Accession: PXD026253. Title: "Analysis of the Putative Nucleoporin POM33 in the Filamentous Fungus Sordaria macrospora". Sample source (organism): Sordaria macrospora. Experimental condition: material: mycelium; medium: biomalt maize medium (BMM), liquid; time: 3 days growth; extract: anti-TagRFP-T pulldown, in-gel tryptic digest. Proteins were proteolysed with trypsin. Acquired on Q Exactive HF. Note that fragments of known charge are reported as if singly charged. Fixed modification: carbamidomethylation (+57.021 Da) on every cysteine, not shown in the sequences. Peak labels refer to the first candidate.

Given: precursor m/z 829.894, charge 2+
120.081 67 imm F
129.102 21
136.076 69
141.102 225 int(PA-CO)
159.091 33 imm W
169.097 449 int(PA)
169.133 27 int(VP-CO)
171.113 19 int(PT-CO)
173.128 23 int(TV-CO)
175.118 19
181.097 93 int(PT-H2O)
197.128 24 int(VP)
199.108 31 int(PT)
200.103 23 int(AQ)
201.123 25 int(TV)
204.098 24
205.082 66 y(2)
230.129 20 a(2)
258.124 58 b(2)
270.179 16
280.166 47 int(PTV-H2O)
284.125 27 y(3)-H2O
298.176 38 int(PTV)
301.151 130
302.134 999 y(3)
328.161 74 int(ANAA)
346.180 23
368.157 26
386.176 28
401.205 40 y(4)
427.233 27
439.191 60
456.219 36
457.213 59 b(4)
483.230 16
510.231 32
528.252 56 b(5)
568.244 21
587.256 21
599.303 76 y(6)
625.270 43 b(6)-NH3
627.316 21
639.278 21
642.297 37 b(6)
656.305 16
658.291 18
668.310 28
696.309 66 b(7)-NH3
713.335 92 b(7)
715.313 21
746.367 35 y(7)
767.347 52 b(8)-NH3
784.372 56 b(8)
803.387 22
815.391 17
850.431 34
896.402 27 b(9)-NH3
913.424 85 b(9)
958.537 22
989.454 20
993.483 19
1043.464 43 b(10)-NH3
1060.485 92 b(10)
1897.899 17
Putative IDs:
1) AWAQANAAEFPTVPAN(+0.98) [confident]
Modifications: deamidation on N16
Molecular formula: C75H107N19O24
Monoisotopic mass: 1657.7736 Da
Share of listed intensity explained: 79%
Bond coverage: 11 of 15
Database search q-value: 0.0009
From protein: sphingolipid C(9)-methyltransferase (SMACR_02133, A0A8S8ZW78)
Precursor neutral mass: 1657.773 Da
Stretches of unproven order: A1-W2, A3-Q4, P11-T12, A15-N16